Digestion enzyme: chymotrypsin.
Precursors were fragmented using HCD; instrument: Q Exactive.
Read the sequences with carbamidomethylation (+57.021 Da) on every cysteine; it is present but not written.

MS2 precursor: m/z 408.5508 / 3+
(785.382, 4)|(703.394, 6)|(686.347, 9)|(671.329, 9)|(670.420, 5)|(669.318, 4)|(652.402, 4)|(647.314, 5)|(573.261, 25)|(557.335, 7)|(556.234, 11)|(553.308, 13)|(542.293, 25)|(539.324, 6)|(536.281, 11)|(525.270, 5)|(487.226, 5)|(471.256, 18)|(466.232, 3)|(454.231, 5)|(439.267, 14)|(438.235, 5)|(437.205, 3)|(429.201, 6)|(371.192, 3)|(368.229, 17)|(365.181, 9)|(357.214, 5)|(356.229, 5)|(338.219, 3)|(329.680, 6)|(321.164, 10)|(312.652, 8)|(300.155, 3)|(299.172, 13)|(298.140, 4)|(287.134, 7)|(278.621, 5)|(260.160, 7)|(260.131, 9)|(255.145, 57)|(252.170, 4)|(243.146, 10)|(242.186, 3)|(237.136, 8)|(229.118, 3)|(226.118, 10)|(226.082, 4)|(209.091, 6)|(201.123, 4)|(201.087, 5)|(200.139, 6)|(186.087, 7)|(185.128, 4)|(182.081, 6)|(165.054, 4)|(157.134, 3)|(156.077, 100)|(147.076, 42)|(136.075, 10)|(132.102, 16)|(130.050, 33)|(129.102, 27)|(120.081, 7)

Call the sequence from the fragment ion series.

Precursor m/z 408.5508 at 3+ works out to 1222.631 Da neutral mass.

Start at 19.018 (water plus a proton) and follow the y series from the C-terminus:
y1 156.077: +137.059 = H
y2 255.145: +99.068 = V
y3 368.229: +113.084 = L/I
y4 439.267: +71.038 = A
y5 553.308: +114.041 = N
Spacing between the final y ion and MH+: 670.33 = a gap, not read here

Start at 1.007 (a proton) and follow the b series from the N-terminus:
b2 243.146: +242.139 = a gap that fits E + L/I, or K + N (order open)
b3 356.229: +113.083 = L/I
b4 471.256: +115.027 = D
b5 542.293: +71.037 = A
b6 671.329: +129.036 = E
b7 785.382: +114.053 = N

These singly charged ions give only part of the sequence: [gap 242.139]LDAENALVH. Read L as L or I.

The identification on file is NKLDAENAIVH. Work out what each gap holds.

NK weighs 242.138, for the gap of 242.139.
The whole peptide comes to 1222.631 Da, against 1222.631 measured.

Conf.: 99%
Annotated peaks:
156.077 y1
255.145 y2
368.229 y3
439.267 y4
553.308 y5
243.146 b2
356.229 b3
471.256 b4
542.293 b5
671.329 b6
785.382 b7
237.136 y2-18
536.281 y5-17
226.118 b2-17
338.219 b3-18
454.231 b4-17
525.270 b5-17
157.134 internal AI-28
185.128 internal AI
186.087 internal NA
201.087 internal AE
201.123 internal LD-28
229.118 internal LD
242.186 internal KL
299.172 internal NAI
300.155 internal LDA
357.214 internal KLD